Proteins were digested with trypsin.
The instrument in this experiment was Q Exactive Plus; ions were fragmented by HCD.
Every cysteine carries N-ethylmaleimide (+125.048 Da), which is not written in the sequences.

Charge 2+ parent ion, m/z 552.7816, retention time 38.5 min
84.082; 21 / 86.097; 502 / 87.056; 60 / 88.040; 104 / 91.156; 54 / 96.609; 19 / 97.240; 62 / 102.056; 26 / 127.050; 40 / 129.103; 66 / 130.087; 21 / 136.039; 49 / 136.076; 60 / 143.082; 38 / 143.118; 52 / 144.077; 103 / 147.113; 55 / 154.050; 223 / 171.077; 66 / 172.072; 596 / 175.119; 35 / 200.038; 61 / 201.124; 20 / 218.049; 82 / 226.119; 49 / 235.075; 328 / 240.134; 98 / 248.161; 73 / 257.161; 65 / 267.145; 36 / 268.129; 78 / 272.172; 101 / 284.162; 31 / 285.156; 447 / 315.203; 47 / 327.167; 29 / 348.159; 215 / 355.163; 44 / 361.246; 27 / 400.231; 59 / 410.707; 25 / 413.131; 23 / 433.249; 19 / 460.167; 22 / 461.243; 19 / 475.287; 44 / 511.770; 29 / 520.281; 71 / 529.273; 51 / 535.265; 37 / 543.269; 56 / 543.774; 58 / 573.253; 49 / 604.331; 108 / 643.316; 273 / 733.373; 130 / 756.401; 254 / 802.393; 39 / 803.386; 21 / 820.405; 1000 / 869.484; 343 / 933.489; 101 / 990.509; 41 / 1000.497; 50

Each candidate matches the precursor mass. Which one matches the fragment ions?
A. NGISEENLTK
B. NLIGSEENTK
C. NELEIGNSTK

(A)

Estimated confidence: near certain, 99%
Assigned peaks:
Imm-K-NH3	84.082
Imm-L/I	86.097
a1	87.056
Imm-E	102.056
y1-H2O	129.103
y1-NH3	130.087
a2	144.077
y1	147.113
b2	172.072
internal IS	201.124
y2	248.161
a3	257.161
b3-H2O	267.145
b3-NH3	268.129
b3	285.156
b4-NH3	355.163
y3	361.246
y7²⁺	410.707
internal SEEN	460.167
y4	475.287
precursor-H2O²⁺	543.774
y5	604.331
y6	733.373
y7-H2O	802.393
y7-NH3	803.386
y7	820.405
y8	933.489
y9	990.509
Probable second peptide in the scan: SM(+15.99)LLNEQPR (2+), giving y1 175.119, b2 235.075, y2 272.172, b3 348.159, y3 400.231, b4 461.243, y4 529.273, y5 643.316, y6 756.401, y7 869.484